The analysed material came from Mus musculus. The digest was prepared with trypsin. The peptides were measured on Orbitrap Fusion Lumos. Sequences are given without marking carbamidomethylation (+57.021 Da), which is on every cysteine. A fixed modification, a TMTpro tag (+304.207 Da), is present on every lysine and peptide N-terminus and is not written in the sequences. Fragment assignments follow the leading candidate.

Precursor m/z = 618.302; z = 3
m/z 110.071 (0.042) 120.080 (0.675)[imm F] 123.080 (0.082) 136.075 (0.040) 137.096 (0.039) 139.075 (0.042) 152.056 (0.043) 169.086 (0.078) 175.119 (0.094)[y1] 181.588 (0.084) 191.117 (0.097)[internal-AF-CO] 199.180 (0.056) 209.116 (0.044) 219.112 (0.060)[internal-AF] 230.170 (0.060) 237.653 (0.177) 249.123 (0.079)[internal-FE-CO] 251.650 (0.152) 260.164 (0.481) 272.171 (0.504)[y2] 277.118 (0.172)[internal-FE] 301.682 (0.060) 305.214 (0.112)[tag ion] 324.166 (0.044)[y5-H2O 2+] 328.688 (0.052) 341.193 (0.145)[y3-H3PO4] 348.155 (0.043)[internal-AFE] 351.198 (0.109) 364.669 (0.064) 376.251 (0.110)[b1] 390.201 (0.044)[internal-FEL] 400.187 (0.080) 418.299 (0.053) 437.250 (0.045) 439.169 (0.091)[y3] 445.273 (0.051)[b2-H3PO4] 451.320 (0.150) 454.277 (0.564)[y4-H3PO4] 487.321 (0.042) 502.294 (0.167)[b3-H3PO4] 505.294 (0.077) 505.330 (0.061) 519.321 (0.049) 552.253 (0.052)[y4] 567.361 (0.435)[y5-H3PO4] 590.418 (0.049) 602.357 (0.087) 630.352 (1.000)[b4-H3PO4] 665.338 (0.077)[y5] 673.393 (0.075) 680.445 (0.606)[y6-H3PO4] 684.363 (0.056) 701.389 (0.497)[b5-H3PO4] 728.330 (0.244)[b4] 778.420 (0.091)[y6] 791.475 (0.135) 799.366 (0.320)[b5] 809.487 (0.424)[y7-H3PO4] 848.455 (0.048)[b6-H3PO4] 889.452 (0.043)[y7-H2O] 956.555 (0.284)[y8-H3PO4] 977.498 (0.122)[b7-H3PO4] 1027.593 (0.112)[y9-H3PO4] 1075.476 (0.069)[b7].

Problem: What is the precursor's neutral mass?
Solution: From (m/z − 1.00728) × 3 we get 1851.884 Da.

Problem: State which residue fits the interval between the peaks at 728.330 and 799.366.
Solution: That is a gap of 71.036, so it matches alanine (A) (residue mass 71.037).

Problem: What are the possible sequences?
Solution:
1) AS[Phospho]GQAFELILS[Phospho]PR, 0.99

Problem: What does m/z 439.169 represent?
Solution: mz=439.169; ion=y3; description=the last 3 residues (SPR), charge 1+

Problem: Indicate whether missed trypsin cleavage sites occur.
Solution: Zero.